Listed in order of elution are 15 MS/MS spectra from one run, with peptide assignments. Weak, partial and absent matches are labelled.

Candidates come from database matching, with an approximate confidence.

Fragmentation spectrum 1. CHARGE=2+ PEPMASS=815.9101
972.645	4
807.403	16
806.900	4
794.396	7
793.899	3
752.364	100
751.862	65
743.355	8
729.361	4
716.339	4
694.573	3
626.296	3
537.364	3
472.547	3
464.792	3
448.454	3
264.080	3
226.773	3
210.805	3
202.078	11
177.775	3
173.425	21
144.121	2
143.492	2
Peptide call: unidentified

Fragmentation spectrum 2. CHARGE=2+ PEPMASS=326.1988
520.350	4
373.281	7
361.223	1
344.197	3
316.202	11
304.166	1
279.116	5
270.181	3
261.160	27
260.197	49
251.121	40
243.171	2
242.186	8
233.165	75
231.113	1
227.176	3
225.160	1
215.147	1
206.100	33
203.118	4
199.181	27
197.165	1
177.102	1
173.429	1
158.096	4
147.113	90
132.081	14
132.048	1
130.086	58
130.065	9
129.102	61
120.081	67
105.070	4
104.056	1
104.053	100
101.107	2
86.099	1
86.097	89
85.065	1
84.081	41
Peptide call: no reliable match

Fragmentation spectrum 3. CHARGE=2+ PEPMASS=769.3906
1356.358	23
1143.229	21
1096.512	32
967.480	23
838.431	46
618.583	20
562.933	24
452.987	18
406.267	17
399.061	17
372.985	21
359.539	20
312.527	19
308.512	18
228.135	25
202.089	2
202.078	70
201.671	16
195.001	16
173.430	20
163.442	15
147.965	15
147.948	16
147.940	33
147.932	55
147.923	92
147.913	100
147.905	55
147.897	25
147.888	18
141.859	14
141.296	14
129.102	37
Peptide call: LNTLEESYELAQK
Probability correct: 0.85
Protein match: Uncharacterized protein CG45076 (LOC106567286, A0A1S3LLP0)
Position in protein: 104-116
Fragment ions: 129.10 = y1-H2O | 228.14 = b2 | 838.43 = y7 | 967.48 = y8 | 1096.51 = y9

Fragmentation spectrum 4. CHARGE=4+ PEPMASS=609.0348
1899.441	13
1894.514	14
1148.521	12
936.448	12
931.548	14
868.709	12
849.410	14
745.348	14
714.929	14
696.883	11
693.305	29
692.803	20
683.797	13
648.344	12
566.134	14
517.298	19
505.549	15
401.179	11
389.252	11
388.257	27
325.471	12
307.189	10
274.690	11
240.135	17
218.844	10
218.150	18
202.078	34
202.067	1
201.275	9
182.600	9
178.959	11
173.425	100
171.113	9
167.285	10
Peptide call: EKSEYKM[Oxidation]EIDDLSSNMEAVAK
Probability correct: 0.90
Fragment ions: 218.15 = y2 | 240.14 = b2-H2O | 388.26 = y4 | 517.30 = y5 | 648.34 = y6 | 683.80 = b11-H2O^2 | 692.80 = b11^2 | 693.31 = b11^2 isotope | 745.35 = y7-NH3 | 849.41 = y8 | 936.45 = y9

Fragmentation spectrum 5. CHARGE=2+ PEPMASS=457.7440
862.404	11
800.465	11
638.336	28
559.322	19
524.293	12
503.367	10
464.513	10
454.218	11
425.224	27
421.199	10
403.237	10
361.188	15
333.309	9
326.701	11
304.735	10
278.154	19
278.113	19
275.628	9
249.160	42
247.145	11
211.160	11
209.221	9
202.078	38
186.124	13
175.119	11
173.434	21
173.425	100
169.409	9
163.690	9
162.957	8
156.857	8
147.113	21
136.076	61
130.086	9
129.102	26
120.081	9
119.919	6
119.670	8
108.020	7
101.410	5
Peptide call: LYNVFMK
Probability correct: 0.90
Fragment ions: 120.08 = F immonium | 129.10 = y1-H2O | 130.09 = y1-NH3 | 136.08 = Y immonium | 147.11 = y1 | 249.16 = a2 | 278.15 = y2 | 361.19 = int. NVF | 425.22 = y3 | 524.29 = y4 | 638.34 = y5

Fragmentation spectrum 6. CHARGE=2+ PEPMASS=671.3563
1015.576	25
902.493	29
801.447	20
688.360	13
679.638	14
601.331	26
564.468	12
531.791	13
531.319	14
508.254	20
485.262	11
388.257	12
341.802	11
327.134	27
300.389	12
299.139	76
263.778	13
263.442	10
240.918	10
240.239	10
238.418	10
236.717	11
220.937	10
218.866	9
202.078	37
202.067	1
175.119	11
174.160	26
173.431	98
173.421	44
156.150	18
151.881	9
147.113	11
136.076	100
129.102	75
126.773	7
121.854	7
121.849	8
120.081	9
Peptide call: YYLTLDNAAGLK
Probability correct: 0.98
Protein match: Titin isoform X1 (ttn.2, A0A1S3PNJ9)
Position in protein: 27165-27176
Fragment ions: 129.10 = y1-H2O | 136.08 = Y immonium | 147.11 = y1 | 299.14 = a2 | 327.13 = b2 | 388.26 = y4 | 688.36 = y7 | 801.45 = y8 | 902.49 = y9 | 1015.58 = y10

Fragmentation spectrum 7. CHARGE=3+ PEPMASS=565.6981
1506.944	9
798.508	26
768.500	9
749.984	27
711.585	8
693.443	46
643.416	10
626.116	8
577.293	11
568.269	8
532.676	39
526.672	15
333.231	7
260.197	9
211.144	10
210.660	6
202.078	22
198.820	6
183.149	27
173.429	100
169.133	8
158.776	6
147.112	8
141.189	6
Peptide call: VPLTSAVKDKILAVIK
Probability correct: 0.90
Protein match: Calcium-transporting ATPase (atp2a1l, A0A1S3NFL1)
Position in protein: 532-547
Fragment ions: 147.11 = y1 | 169.13 = a2 | 260.20 = y2 | 532.68 = y15^3 | 693.44 = y13^2 | 749.98 = y14^2 | 798.51 = y15^2

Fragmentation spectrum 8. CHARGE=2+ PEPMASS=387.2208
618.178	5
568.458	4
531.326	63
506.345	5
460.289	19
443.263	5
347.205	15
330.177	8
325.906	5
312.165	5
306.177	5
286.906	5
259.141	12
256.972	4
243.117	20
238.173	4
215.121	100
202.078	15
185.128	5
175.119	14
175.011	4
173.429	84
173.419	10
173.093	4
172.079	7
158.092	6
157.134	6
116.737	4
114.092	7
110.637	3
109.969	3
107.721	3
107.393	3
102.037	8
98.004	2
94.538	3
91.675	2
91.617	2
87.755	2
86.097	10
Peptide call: no confident match

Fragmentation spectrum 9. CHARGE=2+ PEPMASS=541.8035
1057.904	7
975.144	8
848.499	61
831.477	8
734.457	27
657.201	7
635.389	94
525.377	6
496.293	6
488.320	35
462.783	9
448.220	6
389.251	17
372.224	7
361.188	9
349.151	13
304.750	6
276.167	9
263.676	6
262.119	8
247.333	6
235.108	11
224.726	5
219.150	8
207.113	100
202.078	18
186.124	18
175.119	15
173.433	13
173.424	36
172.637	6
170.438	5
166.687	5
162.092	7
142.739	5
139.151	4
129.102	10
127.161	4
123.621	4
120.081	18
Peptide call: DFGKFVLTR
Probability correct: 0.90
Protein match: CUB and sushi domain-containing protein 1 (LOC106612532, A0A1S3SY02)
Position in protein: 3456-3464
Fragment ions: 120.08 = F immonium | 175.12 = y1 | 235.11 = a2 | 276.17 = y2 | 372.22 = y3-NH3 | 389.25 = y3 | 448.22 = b4 | 488.32 = y4 | 635.39 = y5

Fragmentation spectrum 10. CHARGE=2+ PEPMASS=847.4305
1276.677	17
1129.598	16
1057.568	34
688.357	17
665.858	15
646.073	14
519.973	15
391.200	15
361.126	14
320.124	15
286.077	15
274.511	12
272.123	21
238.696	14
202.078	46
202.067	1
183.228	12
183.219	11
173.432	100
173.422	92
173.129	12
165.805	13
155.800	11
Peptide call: VDGFFAGIQANVDNVK
Probability correct: 0.60
Fragment ions: 272.12 = b3 | 688.36 = y6 | 1057.57 = y10

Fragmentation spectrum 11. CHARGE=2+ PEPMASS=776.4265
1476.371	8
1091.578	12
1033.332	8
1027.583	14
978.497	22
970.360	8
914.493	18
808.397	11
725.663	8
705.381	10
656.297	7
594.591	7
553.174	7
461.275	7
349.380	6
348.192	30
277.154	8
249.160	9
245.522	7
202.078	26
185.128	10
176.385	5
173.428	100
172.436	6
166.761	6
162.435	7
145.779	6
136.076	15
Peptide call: IAYLLGLNSAEM[Oxidation]LK
Probability correct: 0.90
Fragment ions: 136.08 = Y immonium | 185.13 = b2 | 348.19 = b3 | 461.28 = b4 | 808.40 = y7 | 914.49 = y9-CH4SO | 978.50 = y9 | 1027.58 = y10-CH4SO | 1091.58 = y10

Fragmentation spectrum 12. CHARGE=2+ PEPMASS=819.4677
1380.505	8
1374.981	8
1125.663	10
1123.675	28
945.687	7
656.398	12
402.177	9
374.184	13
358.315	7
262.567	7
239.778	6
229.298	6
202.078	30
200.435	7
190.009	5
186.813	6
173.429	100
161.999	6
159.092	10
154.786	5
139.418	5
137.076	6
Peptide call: GTGWIPIGSIPVELAK
Probability correct: 0.30
Also possible: GTGWIPIGSLPVELAK (confidence 0.30)
Mass alone cannot separate the I and L versions.
Fragment ions for the first candidate: 159.09 = W immonium | 374.18 = a4 | 402.18 = b4 | 656.40 = y6 | 1123.68 = y11

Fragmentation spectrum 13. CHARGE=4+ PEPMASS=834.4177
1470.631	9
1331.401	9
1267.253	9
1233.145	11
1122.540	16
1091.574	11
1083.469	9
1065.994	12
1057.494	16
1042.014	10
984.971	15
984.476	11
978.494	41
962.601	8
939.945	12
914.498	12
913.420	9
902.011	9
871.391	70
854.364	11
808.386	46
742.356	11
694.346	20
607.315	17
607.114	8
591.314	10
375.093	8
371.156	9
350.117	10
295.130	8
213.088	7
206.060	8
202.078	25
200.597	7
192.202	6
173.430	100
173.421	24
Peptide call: QREEQAEPDGTEVADKIAYLLGLNSAEM[Oxidation]LK
Probability correct: 0.90
Fragment ions: 213.09 = int. PD | 371.16 = int. PDGT | 607.32 = y5 | 694.35 = y6 | 742.36 = b6 | 808.39 = y7 | 854.36 = b7-NH3 | 871.39 = b7 | 914.50 = y9-CH4SO | 939.95 = b17-H2O^2 | 978.49 = y9 | 984.48 = b18^2 | 984.97 = b18^2 isotope | 1057.49 = b19-NH3^2 | 1065.99 = b19^2 | 1083.47 = b9 | 1091.57 = y10 | 1122.54 = b20^2

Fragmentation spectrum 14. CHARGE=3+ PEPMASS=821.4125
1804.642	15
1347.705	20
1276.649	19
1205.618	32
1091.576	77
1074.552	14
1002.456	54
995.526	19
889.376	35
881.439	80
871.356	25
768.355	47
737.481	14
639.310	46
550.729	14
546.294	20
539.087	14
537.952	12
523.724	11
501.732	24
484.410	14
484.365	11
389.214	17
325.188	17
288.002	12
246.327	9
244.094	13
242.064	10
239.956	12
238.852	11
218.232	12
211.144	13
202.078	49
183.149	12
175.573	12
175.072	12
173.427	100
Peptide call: MQGSLEDQIIAANPLLESYGNAK
Probability correct: 0.90
Fragment ions: 183.15 = int. PL-CO | 211.14 = int. PL | 244.09 = int. DQ | 325.19 = int. NPL | 389.21 = y4 | 546.29 = y10^2 | 639.31 = y6 | 768.36 = y7 | 871.36 = b8-H2O | 881.44 = y8 | 889.38 = b8 | 1002.46 = b9 | 1074.55 = y10-NH3 | 1091.58 = y10 | 1205.62 = y11 | 1276.65 = y12 | 1347.71 = y13

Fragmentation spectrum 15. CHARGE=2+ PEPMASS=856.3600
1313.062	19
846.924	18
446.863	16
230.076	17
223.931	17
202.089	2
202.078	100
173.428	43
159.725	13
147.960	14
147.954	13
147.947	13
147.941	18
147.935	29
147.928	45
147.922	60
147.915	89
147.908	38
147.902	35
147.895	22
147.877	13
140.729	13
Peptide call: unassigned

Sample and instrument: The peptides come from proteins digested with trypsin. Fragment spectra were generated by HCD and measured on Orbitrap Fusion.